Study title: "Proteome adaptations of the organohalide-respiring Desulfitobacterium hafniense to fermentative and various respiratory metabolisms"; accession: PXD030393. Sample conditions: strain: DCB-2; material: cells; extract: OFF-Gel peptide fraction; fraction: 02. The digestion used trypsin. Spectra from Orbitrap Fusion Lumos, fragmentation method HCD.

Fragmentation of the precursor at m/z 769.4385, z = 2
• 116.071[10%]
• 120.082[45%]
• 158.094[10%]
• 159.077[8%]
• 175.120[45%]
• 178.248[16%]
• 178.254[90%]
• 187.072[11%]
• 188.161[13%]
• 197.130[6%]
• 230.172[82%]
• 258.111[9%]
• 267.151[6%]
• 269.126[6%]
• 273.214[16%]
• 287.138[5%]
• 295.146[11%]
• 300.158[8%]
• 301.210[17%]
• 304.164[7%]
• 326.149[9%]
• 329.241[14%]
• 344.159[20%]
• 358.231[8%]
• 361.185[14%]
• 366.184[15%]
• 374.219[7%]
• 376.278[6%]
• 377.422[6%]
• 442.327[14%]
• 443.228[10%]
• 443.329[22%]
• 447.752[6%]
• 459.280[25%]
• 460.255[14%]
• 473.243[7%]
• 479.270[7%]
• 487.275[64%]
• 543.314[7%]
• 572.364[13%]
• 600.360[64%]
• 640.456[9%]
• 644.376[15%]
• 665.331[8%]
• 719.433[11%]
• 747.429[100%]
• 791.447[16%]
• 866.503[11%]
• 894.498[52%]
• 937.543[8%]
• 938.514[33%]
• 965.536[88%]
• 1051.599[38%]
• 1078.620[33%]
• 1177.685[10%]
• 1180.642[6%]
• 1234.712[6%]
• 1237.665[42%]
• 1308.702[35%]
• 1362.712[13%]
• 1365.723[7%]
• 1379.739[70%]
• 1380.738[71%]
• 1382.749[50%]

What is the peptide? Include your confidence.
[TMT6plex]-AGEIFFALVGER
Confidence in the match: 99%

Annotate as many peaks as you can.
175.12 is y_1; 304.16 is y_2; 361.19 is y_3; 460.26 is y_4; 644.38 is y_6; 791.45 is y_7; 938.51 is y_8; 1051.60 is y_9; 1180.64 is y_10; 1237.67 is y_11; 301.21 is b_1; 358.23 is b_2; 487.28 is b_3; 600.36 is b_4; 747.43 is b_5; 894.50 is b_6; 965.54 is b_7; 1078.62 is b_8; 1177.69 is b_9; 1234.71 is b_10; 158.09 is y_1-NH3; 287.14 is y_2-NH3; 344.16 is y_3-NH3; 443.23 is y_4-NH3; 273.21 is a_1; 459.28 is a_3; 572.36 is a_4; 719.43 is a_5; 866.50 is a_6; 937.54 is a_7; 159.08 is internal GE-CO; 187.07 is internal GE; 267.15 is internal FF-CO; 295.15 is internal FF; 300.16 is internal GEI; 366.18 is internal FFA; 479.27 is internal IFFA; 120.08 is imm F; 230.17 is tag ion

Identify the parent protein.
UDP-N-acetylmuramoyl-tripeptide--D-alanyl-D-alanine ligase (murF, B8FT60), residues 35 to 46.

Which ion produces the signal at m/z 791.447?
Peak m/z 791.447 -> y_7: the last 7 residues (FALVGER), charge 1+.

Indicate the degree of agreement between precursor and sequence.
The m/z calculates to 769.4324, so the error is +7.9 ppm.

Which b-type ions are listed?
b1, b2, b3, b4, b5, b6, b7, b8, b9 and b10.